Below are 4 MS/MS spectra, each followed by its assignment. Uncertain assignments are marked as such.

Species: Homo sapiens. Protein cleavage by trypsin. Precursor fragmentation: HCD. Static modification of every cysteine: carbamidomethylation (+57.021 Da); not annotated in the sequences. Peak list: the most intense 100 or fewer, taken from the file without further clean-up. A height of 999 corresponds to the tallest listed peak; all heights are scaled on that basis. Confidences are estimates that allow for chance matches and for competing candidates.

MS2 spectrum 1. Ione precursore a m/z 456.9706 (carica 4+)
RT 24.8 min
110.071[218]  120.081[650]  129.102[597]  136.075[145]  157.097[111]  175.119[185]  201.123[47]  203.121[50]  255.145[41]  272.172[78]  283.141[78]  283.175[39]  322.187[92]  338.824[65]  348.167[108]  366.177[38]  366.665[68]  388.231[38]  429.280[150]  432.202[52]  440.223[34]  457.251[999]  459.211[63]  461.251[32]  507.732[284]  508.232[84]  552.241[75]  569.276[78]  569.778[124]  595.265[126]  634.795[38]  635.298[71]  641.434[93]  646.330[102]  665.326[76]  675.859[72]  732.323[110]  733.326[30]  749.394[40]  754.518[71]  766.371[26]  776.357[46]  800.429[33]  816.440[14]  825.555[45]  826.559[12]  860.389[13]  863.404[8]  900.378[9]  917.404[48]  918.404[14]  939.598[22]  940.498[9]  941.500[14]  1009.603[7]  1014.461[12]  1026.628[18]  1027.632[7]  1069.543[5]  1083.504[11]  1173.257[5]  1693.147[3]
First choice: EVHIQGFPGQHYCPR (99%)
Fragment matches: y1 = 175.119, y2 = 272.172, y3 = 432.202, y4 = 595.265, y5 = 732.323, y5++ = 366.665, y6 = 860.389, y7 = 917.404, y8 = 1014.461, y8++ = 507.732, y8+++ = 338.824, b3 = 366.177, y2-NH3 = 255.145, y7-NH3 = 900.378, b3-H2O = 348.167, b4-H2O = 461.251, b6-H2O = 646.330, a2 = 201.123, int(PGQ) = 283.141, Imm-H = 110.071, Imm-F = 120.081, Imm-Y = 136.075, y8++ M+1 = 508.232, y5 M+1 = 733.326, y7 M+1 = 918.404

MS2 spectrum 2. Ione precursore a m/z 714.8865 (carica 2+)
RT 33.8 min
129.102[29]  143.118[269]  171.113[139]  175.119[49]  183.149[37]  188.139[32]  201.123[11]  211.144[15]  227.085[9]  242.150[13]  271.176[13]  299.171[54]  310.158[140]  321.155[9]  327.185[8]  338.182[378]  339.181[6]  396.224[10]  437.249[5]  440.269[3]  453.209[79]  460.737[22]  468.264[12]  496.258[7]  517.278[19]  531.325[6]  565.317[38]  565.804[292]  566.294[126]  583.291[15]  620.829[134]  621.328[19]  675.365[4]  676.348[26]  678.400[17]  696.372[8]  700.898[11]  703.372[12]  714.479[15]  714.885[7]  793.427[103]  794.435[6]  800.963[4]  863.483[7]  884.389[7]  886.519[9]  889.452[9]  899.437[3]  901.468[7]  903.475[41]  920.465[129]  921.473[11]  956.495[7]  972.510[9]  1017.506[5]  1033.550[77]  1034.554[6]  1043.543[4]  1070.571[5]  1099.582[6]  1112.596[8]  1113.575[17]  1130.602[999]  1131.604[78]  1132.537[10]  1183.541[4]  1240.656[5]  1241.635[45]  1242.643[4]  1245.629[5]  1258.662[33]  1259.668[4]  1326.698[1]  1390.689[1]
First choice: GLQPLK[Biotin]LDYR (90%)
Fragment matches: y1 = 175.119, y2 = 338.182, y3 = 453.209, y4 = 566.294, y5 = 920.465, y5++ = 460.737, y6 = 1033.550, y6++ = 517.278, y7 = 1130.602, y7++ = 565.804, y8 = 1258.662, b2 = 171.113, b3 = 299.171, b4 = 396.224, b6 = 863.483, y2-NH3 = 321.155, y7-H2O = 1112.596, y7-NH3 = 1113.575, y8-H2O = 1240.656, y8-NH3 = 1241.635, y8-H2O++ = 620.829, a2 = 143.118, a3 = 271.176, prec++ = 714.885, int(PL-CO) = 183.149, int(PL) = 211.144, int(LQ) = 242.150, int(LK[Biotin]-CO) = 440.269, int(LK[Biotin]) = 468.264, int(PLK[Biotin]) = 565.317, int(K[Biotin]LD) = 583.291, int(PLK[Biotin]L) = 678.400, int(LK[Biotin]LD) = 696.372, int(PLK[Biotin]LD) = 793.427, int(PLK[Biotin]LDY) = 956.495, y8-H2O++ M+1 = 621.328, int(PLK[Biotin]LD) M+1 = 794.435, y5 M+1 = 921.473, y6 M+1 = 1034.554, y7 M+1 = 1131.604, y8-NH3 M+1 = 1242.643, y8 M+1 = 1259.668

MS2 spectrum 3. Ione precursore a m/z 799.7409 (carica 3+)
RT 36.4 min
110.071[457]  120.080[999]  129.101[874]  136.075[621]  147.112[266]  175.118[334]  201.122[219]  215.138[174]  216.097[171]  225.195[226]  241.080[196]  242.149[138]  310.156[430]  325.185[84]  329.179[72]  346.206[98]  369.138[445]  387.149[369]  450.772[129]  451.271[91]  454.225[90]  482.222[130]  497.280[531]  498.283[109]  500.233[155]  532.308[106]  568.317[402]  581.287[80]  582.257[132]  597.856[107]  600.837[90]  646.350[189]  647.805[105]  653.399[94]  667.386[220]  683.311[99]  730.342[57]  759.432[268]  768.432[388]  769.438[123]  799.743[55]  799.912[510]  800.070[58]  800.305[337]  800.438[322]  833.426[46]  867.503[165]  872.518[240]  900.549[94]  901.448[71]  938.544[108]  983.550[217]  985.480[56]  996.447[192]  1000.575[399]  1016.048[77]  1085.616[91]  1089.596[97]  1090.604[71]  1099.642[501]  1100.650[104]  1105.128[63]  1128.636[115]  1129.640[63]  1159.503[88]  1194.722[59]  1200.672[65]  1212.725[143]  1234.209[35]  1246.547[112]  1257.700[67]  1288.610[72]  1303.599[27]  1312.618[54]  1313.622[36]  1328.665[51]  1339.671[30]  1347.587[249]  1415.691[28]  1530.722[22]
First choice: EAAGK[Biotin]SSGPTSLFAVTVAPPGAR (35%)
Fragment matches: y1 = 175.118, y5 = 497.280, y6 = 568.317, y7 = 667.386, y8 = 768.432, y9 = 867.503, y10 = 938.544, y11 = 1085.616, b5 = 683.311, b12 = 1312.618, b13++ = 730.342, b14 = 1530.722, b12-H2O++ = 647.805, prec+++ = 799.743, Imm-F = 120.080, y5 M+1 = 498.283, y8 M+1 = 769.438, prec+++ M+1 = 800.070, b12 M+1 = 1313.622

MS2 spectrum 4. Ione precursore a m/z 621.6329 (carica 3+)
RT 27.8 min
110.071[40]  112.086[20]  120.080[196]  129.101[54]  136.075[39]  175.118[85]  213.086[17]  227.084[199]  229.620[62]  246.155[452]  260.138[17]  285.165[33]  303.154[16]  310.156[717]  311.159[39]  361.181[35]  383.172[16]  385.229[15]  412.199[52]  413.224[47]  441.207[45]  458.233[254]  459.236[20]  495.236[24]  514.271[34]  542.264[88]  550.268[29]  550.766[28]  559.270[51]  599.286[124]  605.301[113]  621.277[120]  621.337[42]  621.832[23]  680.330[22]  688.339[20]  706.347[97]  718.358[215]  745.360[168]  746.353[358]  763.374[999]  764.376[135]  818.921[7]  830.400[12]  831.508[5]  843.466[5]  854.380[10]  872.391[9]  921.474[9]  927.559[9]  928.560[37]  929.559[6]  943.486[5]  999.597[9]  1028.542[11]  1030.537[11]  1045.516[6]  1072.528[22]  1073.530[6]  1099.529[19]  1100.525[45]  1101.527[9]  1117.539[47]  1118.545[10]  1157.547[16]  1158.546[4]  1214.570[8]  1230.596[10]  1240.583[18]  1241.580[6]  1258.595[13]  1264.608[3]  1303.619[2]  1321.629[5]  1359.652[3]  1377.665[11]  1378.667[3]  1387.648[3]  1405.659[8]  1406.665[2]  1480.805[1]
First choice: RQQEGFK[Biotin]GTFPDAR (90%)
Fragment matches: y1 = 175.118, y2 = 246.155, y3 = 361.181, y4 = 458.233, y4++ = 229.620, y5 = 605.301, y5++ = 303.154, y6 = 706.347, y7 = 763.374, y8 = 1117.539, y8++ = 559.270, y9 = 1264.608, y10 = 1321.629, b2 = 285.165, b3 = 413.224, b4 = 542.264, b5 = 599.286, b6 = 746.353, b7 = 1100.525, b8 = 1157.547, b9 = 1258.595, b10 = 1405.659, y4-NH3 = 441.207, y6-H2O = 688.339, y7-H2O = 745.360, y8-H2O = 1099.529, y8-H2O++ = 550.268, y10-H2O = 1303.619, b9-H2O = 1240.583, b10-H2O = 1387.648, a3 = 385.229, a4 = 514.271, a6 = 718.358, a7 = 1072.528, a9 = 1230.596, a10 = 1377.665, int(PD) = 213.086, int(K[Biotin]G) = 412.199, Imm-R-NH3 = 112.086, Imm-F = 120.080, y4 M+1 = 459.236, y8-H2O++ M+1 = 550.766, y7 M+1 = 764.376, a7 M+1 = 1073.530, b7 M+1 = 1101.527, y8 M+1 = 1118.545, b8 M+1 = 1158.546, b9-H2O M+1 = 1241.580, a10 M+1 = 1378.667, b10 M+1 = 1406.665